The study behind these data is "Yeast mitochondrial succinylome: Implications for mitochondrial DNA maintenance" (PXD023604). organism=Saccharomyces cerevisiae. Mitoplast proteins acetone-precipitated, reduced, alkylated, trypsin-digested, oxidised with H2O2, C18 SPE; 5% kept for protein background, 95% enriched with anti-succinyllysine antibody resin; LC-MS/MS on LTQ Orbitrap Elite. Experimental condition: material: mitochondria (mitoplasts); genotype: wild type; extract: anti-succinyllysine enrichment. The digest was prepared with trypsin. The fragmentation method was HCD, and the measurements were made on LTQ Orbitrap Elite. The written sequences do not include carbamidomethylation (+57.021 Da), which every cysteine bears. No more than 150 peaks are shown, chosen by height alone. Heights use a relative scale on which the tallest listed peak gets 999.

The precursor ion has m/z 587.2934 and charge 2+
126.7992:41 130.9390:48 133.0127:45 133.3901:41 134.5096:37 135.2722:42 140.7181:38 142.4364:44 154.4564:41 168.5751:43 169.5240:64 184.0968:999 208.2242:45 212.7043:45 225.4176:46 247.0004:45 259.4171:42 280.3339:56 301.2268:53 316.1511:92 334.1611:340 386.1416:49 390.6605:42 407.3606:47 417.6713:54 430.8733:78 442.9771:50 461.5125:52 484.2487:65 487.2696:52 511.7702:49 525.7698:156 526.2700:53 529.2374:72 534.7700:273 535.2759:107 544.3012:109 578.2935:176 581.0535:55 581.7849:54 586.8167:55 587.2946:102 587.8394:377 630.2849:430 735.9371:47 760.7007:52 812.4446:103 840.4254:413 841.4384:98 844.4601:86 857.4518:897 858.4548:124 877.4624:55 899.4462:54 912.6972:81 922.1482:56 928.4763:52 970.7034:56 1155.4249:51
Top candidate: YVHETPLK[+100.0160]S [fairly confident, 90%]
Modifications: succinylation on K8
Chemical formula: C53H80N12O18
Mass error: +0.8 ppm
Backbone bonds with an ion: 4 of 8
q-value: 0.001
From protein: Probable 2-methylcitrate dehydratase (PDH1, Q12428)
Species: Saccharomyces cerevisiae
Observed mass: 1172.572 Da
Peptide ends: one end was not made by the enzyme
Residues whose order the peaks leave open: Y1-E4, P6-L7
Matched peaks: 316.1511 (y2-H2O), 334.1611 (y2), 525.7698 (b8-H2O++), 526.2700 (b8-H2O++ isotope), 529.2374 (b4), 534.7700 (b8++), 535.2759 (b8++ isotope), 544.3012 (y4), 578.2935 (prec-H2O++), 587.2946 (prec++), 630.2849 (b5), 840.4254 (b7)